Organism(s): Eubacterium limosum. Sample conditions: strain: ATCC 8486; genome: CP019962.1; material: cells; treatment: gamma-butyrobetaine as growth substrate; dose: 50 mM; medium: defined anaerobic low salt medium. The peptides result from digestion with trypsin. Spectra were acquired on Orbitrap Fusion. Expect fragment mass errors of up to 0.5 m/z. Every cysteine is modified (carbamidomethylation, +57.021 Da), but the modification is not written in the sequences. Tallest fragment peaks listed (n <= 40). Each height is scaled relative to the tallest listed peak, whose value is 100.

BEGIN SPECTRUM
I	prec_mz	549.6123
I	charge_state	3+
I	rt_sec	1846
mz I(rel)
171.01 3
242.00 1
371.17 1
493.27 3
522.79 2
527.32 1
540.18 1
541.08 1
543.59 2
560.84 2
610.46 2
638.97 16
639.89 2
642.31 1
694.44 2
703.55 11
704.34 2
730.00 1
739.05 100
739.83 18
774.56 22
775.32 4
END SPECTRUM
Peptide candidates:
* VAAEGVVESYIHMGGK | good
Chemical formula: C72H115N19O23S; Matched intensity: 79%; Cleavages seen: 4 of 15; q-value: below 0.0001; Protein: Elongation factor Ts (tsf, A0AAC9QXP3); Position in protein: 53-68; Stretches of unproven order: G5-K16
Peaks accounted for: 171.01 (b2), 493.27 (y14+++), 543.59 (precursor-H2O+++), 638.97 (y12++), 703.55 (y13++), 739.05 (y14++), 774.56 (y15++)